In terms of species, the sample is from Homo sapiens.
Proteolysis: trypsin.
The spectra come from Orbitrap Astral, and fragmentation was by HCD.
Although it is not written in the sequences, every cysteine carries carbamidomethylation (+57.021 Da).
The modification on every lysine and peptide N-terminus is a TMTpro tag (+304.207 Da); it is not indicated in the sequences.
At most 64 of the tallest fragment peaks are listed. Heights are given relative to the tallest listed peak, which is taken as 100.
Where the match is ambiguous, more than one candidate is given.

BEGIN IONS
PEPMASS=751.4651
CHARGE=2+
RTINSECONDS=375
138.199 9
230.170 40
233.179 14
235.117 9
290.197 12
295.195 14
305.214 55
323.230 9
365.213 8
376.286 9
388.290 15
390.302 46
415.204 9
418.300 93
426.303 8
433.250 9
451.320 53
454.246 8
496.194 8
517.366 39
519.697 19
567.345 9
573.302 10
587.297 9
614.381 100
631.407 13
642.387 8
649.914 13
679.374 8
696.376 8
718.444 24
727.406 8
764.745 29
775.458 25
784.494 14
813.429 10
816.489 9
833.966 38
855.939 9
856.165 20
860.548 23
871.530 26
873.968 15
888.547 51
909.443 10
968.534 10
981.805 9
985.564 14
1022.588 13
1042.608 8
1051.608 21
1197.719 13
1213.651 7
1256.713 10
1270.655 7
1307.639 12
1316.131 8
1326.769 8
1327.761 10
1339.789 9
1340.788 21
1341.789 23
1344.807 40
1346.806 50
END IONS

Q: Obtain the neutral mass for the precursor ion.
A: That works out to 1500.916 Da: (m/z − 1.00728) × 2.

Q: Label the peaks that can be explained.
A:
m/z 451.320: y1
m/z 614.381: y2
m/z 784.494: y4
m/z 871.530: y5
m/z 985.564: y6
m/z 418.300: b1
m/z 517.366: b2
m/z 631.407: b3
m/z 718.444: b4
m/z 775.458: b5
m/z 888.547: b6
m/z 1051.608: b7
m/z 968.534: y6-NH3
m/z 390.302: a1
m/z 860.548: a6
m/z 305.214: tag ion

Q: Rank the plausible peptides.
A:
#1 LVNSGIYK (99%)

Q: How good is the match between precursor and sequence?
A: Computed m/z 751.4653, giving -0.3 ppm error.